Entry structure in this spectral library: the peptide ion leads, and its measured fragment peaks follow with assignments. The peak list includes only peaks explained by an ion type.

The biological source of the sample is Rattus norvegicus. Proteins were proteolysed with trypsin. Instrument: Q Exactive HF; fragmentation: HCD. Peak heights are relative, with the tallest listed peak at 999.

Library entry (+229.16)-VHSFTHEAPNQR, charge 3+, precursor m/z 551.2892
110.072: 999 immonium H | 120.081: 122 immonium F | 158.093: 37 y1-NH3 | 175.119: 335 y1 | 211.119: 69 internal TH-CO | 230.171: 95 intact tag | 233.652: 63 b2 2+ | 239.114: 84 internal TH
249.100: 43 internal HE-H2O | 267.109: 50 internal HE | 268.165: 39 b3-H2O 2+ | 277.168: 60 b3 2+ | 286.153: 36 y2-NH3 | 301.244: 37 a1 | 329.240: 121 b1 | 392.220: 73 b5-H2O 2+
400.193: 33 y3-NH3 | 426.208: 186 y7 2+ | 460.753: 62 b6-H2O 2+ | 466.298: 141 b2 | 469.756: 81 b6 2+ | 497.250: 51 y4-NH3 | 514.274: 456 y4 | 535.323: 66 b3-H2O
553.330: 156 b3 | 568.284: 41 y5-NH3 | 569.799: 97 b8 2+ | 585.310: 636 y5 | 672.407: 52 a4 | 682.386: 64 b4-H2O | 696.340: 79 y6-H2O | 700.402: 179 b4
714.354: 653 y6 | 773.455: 44 a5 | 783.434: 162 b5-H2O | 801.444: 278 b5 | 851.415: 190 y7 | 952.470: 80 y8 | 1138.584: 34 b8
Confidence: confident, 99%

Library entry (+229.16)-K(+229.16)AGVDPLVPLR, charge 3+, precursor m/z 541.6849
112.088: 19 immonium R-NH3 | 158.093: 22 y1-NH3 | 175.119: 306 y1 | 183.149: 61 internal PL-CO | 211.145: 62 internal PL | 230.171: 111 intact tag | 294.219: 40 b1 2+ | 329.737: 28 b2 2+
358.247: 65 b3 2+ | 368.230: 158 y3-NH3 | 385.255: 96 y3 | 407.780: 33 b4 2+ | 465.296: 999 b5 2+ | 484.324: 43 y4 | 505.305: 24 b6-NH3 2+ | 513.820: 63 b6 2+
570.364: 139 b7 2+ | 619.897: 128 b8 2+ | 694.463: 847 y6 | 809.495: 40 y7 | 929.579: 36 b5
Confidence: confident, 99%